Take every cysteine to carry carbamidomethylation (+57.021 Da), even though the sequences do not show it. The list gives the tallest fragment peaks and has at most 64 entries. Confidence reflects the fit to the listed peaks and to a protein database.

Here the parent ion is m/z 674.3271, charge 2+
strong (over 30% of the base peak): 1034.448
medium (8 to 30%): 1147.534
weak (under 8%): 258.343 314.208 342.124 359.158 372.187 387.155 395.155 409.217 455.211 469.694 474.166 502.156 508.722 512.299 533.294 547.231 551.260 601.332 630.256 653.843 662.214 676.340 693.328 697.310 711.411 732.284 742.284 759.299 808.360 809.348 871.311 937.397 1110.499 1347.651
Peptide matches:
1. SLLPEDCKEEK [99%]
Molecular formula: C56H94N14O22S; Error: +0.6 ppm; Cleavages seen: 6 of 10; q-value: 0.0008; Measured neutral mass: 1346.640 Da; Cleavage: one end was not made by the enzyme
Ion assignments: 314.208: b3 | 508.722: y8-18^2 | 533.294: y4 | 630.256: internal PEDCK | 693.328: y5 | 759.299: internal PEDCKE | 808.360: y6 | 937.397: y7 | 1034.448: y8 | 1147.534: y9 | 1347.651: p

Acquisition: Organism of origin: Homo sapiens. The digestion used trypsin. Spectra from timsTOF Pro. Fragments with a clear isotope pattern were recalculated as singly charged ions.